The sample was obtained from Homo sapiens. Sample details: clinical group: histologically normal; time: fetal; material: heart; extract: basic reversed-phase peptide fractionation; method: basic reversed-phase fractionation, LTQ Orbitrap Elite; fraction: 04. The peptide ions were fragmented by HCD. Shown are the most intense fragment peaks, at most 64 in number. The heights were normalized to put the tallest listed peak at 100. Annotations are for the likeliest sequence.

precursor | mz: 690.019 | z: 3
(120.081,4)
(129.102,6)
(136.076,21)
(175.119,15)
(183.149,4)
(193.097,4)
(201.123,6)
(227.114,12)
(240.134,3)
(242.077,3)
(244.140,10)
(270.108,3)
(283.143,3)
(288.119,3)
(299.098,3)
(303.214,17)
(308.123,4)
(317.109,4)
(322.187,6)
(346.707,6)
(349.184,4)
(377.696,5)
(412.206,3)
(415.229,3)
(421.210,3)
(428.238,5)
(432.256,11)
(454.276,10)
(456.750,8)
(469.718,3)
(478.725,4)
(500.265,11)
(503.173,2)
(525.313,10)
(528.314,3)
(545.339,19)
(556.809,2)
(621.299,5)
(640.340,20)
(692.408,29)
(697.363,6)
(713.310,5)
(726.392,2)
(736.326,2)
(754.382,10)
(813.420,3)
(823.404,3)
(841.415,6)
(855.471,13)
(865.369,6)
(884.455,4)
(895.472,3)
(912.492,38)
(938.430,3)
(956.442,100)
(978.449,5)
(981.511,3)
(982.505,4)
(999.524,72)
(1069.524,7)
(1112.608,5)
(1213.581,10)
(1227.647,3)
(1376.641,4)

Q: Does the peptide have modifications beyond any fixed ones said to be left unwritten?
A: No, none.

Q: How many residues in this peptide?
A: Peptide length = 19 residues.

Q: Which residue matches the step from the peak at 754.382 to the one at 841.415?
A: They sit 87.033 apart, and that matches serine (S) (residue mass 87.032).

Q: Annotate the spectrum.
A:
| m/z | ion |
|---|---|
| 956.44 | b10 |
| 999.52 | y8 |
| 912.49 | y7 |
| 692.41 | y5 |
| 136.08 | Imm-Y |
| 640.34 | b6 |
| 545.34 | y4 |
| 303.21 | y2 |
| 175.12 | y1 |
| 855.47 | y6 |
| 227.11 | b2-NH3 |
| 500.27 | y8++ |
| 432.26 | y3 |
| 754.38 | b8 |
| 1213.58 | b13 |
| 244.14 | b2 |
| 525.31 | b5 |
| 454.28 | b4 |
| 456.75 | y7++ |
| 1069.52 | b11 |
| 346.71 | y5++ |
| 841.42 | b9 |
| 201.12 | internal IS |
| 697.36 | b7 |
| 1112.61 | y9 |
| 377.70 | b8++ |
| 428.24 | y6++ |
| 317.11 | internal DGGS |
| 349.18 | b7++ |
| 308.12 | internal SGY |
| 982.51 | y8-NH3 |
| 120.08 | Imm-F |
| 478.73 | b10++ |
| 1376.64 | b14 |
| 938.43 | b10-H2O |
| 823.40 | b9-H2O |
| 813.42 | a9 |
| 415.23 | y3-NH3 |
| 421.21 | b9++ |
| 469.72 | b10-H2O++ |
| 981.51 | y8-H2O |
| 895.47 | y7-NH3 |
| 412.21 | b9-H2O++ |
| 528.31 | y4-NH3 |
| 556.81 | y9++ |
| 726.39 | a8 |

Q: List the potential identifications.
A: {"SRPIADGGSDISGYFLEKR": 0.99}

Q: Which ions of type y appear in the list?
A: y1, y2, y3, y4, y5, y6, y7, y8 and y9.

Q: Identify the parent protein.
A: Titin (TTN, Q8WZ42), residues 28014 to 28032.

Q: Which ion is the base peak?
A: The peak at m/z 956.442 belongs to b10, i.e. the first 10 residues (SRPIADGGSD), charge 1+.